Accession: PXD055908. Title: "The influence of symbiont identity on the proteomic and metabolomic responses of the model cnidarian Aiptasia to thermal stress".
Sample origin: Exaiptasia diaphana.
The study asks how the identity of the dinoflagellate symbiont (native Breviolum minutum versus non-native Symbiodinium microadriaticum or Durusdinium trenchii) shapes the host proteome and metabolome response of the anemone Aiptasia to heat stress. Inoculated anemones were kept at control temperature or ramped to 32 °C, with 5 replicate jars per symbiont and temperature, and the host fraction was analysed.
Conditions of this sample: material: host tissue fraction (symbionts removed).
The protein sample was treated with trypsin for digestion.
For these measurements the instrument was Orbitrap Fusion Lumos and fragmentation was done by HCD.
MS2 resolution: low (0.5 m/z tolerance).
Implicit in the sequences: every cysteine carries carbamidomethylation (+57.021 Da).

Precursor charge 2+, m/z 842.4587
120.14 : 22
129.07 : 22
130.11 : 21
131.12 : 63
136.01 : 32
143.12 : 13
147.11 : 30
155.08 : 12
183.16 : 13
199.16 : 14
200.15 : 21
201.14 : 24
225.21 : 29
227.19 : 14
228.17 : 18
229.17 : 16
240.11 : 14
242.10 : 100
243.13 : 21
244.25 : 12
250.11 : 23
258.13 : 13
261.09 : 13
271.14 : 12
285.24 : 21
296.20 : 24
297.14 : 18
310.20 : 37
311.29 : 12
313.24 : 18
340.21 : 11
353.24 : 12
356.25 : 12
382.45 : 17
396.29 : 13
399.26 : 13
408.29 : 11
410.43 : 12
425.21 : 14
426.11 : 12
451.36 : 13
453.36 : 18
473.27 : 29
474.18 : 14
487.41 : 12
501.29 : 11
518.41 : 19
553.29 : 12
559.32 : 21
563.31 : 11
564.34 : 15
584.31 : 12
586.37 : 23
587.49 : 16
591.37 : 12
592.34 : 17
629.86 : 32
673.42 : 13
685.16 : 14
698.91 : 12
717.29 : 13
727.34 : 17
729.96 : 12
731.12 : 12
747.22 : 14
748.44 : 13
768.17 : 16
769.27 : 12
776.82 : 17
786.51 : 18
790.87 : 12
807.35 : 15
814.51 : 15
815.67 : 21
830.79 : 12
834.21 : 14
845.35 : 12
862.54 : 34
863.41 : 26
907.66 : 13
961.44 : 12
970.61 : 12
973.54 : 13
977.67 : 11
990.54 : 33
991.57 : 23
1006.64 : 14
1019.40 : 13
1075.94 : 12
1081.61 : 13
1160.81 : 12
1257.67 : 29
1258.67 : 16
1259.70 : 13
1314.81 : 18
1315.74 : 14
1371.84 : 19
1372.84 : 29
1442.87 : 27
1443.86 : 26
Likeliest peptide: LQAGGPGLQYILYYK
Match confidence: 0.99
Modified residues: none
Elemental formula: C81H122N18O21
Theoretical neutral mass: 1682.9032 Da
Precursor error: -0.2 ppm
Cleavages seen: 10 of 14
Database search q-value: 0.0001
Stretches of unproven order: L1-Q2, P6-L8, Y10-I11
Explained peaks: 242.10: b2+ | 310.20: y2+ | 862.54: y6+ | 990.54: y7+ | 136.01: imm(Y) | 147.11: y1+ | 1257.67: y10+ | 225.21: b2-NH3+ | 473.27: y3+ | 1442.87: y13+ | 1443.86: y13+ isotope | 296.20: b3-NH3+ | 991.57: y7+ isotope | 586.37: y4+ | 129.07: y1-H2O+ | 285.24: a3+ | 1371.84: y12+ | 313.24: b3+ | 1314.81: y11+ | 1258.67: y10+ isotope | 564.34: b7-NH3+ | 1315.74: y11+ isotope | 399.26: a5+ | 973.54: y7-NH3+ | 1081.61: b11-NH3+ | 353.24: b4-NH3+ | 563.31: b7-H2O+